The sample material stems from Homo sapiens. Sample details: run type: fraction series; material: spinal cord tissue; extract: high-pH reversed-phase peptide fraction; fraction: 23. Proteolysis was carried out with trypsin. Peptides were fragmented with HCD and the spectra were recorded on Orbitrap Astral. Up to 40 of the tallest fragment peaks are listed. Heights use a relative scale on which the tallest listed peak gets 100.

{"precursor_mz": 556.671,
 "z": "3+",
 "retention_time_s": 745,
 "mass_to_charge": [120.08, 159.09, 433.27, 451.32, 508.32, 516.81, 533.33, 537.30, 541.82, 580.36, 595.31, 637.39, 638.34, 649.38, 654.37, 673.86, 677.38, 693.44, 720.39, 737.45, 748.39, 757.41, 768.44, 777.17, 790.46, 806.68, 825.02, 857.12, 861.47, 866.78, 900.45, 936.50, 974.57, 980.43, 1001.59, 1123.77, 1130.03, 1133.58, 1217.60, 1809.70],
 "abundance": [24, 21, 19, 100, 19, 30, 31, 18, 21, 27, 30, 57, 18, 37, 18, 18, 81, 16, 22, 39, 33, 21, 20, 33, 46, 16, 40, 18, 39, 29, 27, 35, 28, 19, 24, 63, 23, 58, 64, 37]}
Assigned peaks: {"W immonium": 159.09, "b1": 433.27, "y1": 451.32, "y2": 580.36, "y3": 693.44, "a3": 720.39, "b3": 748.39, "b4": 861.47, "b5": 974.57}
Proposed sequence: (tmtpro)-QWELLLEK(tmtpro) as its M+1 isotope
Posterior probability: 80%
Could also be: (tmtpro)-SDGLLQLWK(tmtpro) (15%)
The fragments do not clearly separate these candidates.